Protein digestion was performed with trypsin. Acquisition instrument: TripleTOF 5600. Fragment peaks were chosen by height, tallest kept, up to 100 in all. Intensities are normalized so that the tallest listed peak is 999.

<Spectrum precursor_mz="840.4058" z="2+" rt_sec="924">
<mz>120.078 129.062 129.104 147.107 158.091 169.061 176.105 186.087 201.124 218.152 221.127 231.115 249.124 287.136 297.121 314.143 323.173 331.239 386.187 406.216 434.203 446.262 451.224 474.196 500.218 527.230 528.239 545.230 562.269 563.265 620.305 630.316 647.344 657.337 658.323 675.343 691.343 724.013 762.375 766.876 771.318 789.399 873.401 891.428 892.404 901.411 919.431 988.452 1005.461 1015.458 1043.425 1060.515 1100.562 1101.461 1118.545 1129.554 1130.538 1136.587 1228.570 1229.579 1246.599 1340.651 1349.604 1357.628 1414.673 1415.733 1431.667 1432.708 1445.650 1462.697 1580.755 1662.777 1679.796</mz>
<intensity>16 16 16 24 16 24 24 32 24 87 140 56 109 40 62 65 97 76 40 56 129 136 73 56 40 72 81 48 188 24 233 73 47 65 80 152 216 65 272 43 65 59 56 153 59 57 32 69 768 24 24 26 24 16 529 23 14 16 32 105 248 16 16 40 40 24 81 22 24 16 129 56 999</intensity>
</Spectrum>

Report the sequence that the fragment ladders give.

The precursor is at m/z 840.4058, its charge is 2+, and its neutral mass is 1678.797 Da.

y ladder (C-terminus first), start = water + proton (19.018):
y2 218.152: +199.134 = a gap that may be A + K (this step gives no order)
y3 331.239: +113.087 = L/I
y4 446.262: +115.023 = D
y5 620.305: +174.043 = C(+71.04)
y6 691.343: +71.038 = A
y7 762.375: +71.032 = A
y8 891.428: +129.053 = E
y9 1005.461: +114.033 = N
y10 1118.545: +113.084 = L/I
y11 1246.599: +128.054 = Q
y13 1431.667: +185.068 = a gap that may be A + N, or G + Q (this step gives no order)
Final y -> MH+: 248.14 = an unresolved gap

b series | from N-terminus | start H+ (1.007):
b2 249.124: +248.117 = a gap that may be F + T (this step gives no order)
b4 434.203: +185.079 = a gap that may be A + N, or G + Q (this step gives no order)
b5 562.269: +128.066 = Q
b6 675.343: +113.074 = L/I
b7 789.399: +114.056 = N
b ion 1060.515: +271.116 = a gap that may be C(+71.04) + P, or D + R (this step gives no order)
b ion 1349.604: +289.089 = a gap that may be C(+71.04) + D (this step gives no order)
From the last b ion to the whole peptide (MH+, less water): 312.19 = a gap consistent with R + R

Partial sequence: <248.117><185.079>QLNEAAC(+71.04)DL<199.134>. Mass does not tell L from I, so L stands for either.

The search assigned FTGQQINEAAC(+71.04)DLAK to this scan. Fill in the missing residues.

The gap of 248.117 is FT, calculated 248.116.
The gap of 185.079 is GQ, calculated 185.080.
The gap of 199.134 is AK, calculated 199.132.
The whole peptide comes to 1678.798 Da, against 1678.797 measured.

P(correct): 99%
Fragment annotation:
- 218.15: y2
- 331.24: y3
- 446.26: y4
- 620.31: y5
- 691.34: y6
- 762.38: y7
- 891.43: y8
- 1005.46: y9
- 1118.55: y10
- 1246.60: y11
- 1431.67: y13
- 766.88: y14^2
- 249.12: b2
- 434.20: b4
- 562.27: b5
- 675.34: b6
- 789.40: b7
- 1060.52: b10
- 1349.60: b12
- 201.12: y2-NH3
- 873.40: y8-H2O
- 988.45: y9-NH3
- 1100.56: y10-H2O
- 1229.58: y11-NH3
- 1357.63: y12-NH3
- 1414.67: y13-NH3
- 231.12: b2-H2O
- 545.23: b5-NH3
- 657.34: b6-H2O
- 658.32: b6-NH3
- 901.41: b8-NH3
- 1445.65: b13-NH3
- 221.13: a2
- 158.09: int. GQ-CO
- 186.09: int. GQ
- 287.14: int. TGQ
- 120.08: F immonium